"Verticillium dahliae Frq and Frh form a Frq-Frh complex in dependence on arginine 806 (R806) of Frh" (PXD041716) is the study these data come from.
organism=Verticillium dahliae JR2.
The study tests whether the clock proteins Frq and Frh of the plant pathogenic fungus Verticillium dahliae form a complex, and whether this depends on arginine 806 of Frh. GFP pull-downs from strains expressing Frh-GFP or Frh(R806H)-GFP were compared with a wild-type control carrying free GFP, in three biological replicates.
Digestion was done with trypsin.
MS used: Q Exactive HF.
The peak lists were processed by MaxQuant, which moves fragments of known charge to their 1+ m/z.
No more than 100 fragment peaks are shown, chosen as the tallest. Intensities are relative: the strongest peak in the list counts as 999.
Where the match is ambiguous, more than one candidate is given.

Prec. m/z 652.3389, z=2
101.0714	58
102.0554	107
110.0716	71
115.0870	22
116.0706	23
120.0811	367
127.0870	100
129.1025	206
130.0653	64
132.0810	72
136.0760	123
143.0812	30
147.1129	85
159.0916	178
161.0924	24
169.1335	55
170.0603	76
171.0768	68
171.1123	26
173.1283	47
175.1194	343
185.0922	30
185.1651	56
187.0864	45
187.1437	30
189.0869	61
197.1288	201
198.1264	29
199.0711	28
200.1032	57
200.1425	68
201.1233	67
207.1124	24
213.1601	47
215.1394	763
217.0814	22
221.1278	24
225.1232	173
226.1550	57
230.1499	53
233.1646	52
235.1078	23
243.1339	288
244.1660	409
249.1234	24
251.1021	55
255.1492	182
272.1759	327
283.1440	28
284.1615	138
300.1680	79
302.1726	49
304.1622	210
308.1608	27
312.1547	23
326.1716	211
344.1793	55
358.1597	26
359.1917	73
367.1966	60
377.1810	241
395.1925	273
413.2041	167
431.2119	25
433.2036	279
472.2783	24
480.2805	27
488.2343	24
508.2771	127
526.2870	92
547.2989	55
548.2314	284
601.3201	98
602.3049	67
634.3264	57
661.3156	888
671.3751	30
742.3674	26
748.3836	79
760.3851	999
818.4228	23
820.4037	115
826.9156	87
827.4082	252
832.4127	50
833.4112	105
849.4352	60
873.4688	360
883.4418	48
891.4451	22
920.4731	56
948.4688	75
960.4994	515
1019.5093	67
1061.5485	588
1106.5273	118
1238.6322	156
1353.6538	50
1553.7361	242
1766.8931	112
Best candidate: ELTSLVLDEER (confidence 99%)
Modifications: none
Monoisotopic mass: 1302.6667 Da
Share of listed intensity explained: 52%
Bond coverage: 9 of 10
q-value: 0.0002
Order taken from the database: E1-L2
Assignments: 760.3851 = y6, 661.3156 = y5, 215.1394 = a2, 1061.5485 = y9, 960.4994 = y8, 873.4688 = y7, 175.1194 = y1, 243.1339 = b2, 548.2314 = y4, 433.2036 = y3, 326.1716 = b3-H2O, 304.1622 = y2, 225.1232 = b2-H2O, 413.2041 = b4-H2O, 284.1615 = internal-LTS-H2O, 102.0554 = a1, 526.2870 = b5-H2O, 171.0768 = internal-TS-H2O, 201.1233 = internal-SL, 189.0869 = internal-TS, 185.1651 = internal-LV-CO, 344.1793 = b3, 302.1726 = internal-LTS, 213.1601 = internal-LV, 173.1283 = internal-SL-CO, 358.1597 = internal-LDE, 742.3674 = y6-H2O, 431.2119 = b4, 161.0924 = internal-TS-CO